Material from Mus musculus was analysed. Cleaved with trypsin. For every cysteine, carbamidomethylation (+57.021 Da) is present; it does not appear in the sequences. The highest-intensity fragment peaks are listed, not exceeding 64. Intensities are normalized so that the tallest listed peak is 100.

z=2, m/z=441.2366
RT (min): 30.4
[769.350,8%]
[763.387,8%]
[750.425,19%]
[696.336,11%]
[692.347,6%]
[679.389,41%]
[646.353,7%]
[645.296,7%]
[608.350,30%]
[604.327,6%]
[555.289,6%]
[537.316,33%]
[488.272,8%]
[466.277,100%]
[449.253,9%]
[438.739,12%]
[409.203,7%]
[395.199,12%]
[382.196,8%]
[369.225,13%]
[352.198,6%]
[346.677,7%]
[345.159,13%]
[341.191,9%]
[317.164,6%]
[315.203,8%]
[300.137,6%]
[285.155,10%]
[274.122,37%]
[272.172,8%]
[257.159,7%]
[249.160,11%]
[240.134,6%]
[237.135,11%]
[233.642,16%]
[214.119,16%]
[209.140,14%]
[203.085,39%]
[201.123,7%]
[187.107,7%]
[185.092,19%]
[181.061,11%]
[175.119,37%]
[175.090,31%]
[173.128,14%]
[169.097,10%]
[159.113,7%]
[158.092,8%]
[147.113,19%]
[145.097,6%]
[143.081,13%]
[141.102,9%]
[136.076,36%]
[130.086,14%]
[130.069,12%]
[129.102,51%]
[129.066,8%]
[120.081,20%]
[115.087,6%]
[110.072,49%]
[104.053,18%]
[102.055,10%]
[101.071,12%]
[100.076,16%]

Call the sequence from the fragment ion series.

The precursor has m/z 441.2366 and charge 2+, which gives a neutral mass of 880.459 Da.

The y ladder begins at 19.018 (water plus a proton) and is read from the C-terminus:
y1 175.119: +156.101 = R
y2 272.172: +97.053 = P
y3 369.225: +97.053 = P
y4 466.277: +97.052 = P
y5 537.316: +71.039 = A
y6 608.350: +71.034 = A
y7 679.389: +71.039 = A
y8 750.425: +71.036 = A
From the last y ion up to MH+: 131.04 = M

Reading from the N-terminal end, the b series starts at a proton (1.007):
b2 203.085: +202.078 = possibly A + M, or D + S, or T + T
b3 274.122: +71.037 = A
b4 345.159: +71.037 = A

The peptide comes out as MAAAAPPPR, calculated mass 880.459 Da.

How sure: very strong, 99%
Matched peaks: y1 at 175.119; y2 at 272.172; y3 at 369.225; y4 at 466.277; y4^2 at 233.642; y5 at 537.316; y6 at 608.350; y7 at 679.389; y8 at 750.425; b2 at 203.085; b3 at 274.122; b4 at 345.159; y1-NH3 at 158.092; y3-NH3 at 352.198; y4-NH3 at 449.253; a2 at 175.090; a4 at 317.164; int(AA-CO) at 115.087; int(AP-CO) at 141.102; int(AA) at 143.081; int(AP) at 169.097; int(AAA) at 214.119; int(AAP) at 240.134; int(AAAA) at 285.155; imm. M at 104.053